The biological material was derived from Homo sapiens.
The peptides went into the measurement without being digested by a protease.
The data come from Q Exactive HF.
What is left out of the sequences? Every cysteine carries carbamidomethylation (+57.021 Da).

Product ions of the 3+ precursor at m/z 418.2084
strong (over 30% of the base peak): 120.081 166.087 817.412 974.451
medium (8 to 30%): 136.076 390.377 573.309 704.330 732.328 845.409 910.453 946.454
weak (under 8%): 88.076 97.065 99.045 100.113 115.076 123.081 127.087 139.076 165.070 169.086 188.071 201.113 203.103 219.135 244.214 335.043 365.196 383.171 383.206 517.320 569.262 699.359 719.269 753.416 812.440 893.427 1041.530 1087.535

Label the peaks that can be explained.
166.09	y1
569.26	b4
732.33	b5
845.41	b6
974.45	b7
1087.54	b8
910.45	b7-CH4SO
704.33	a5
817.41	a6
946.45	a7
120.08	F immonium
136.08	Y immonium

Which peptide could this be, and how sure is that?
M(ox)QHRYIELF, fairly high

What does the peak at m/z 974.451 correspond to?
Peak m/z 974.451 -> b7: the first 7 residues (MQHRYIE), charge 1+.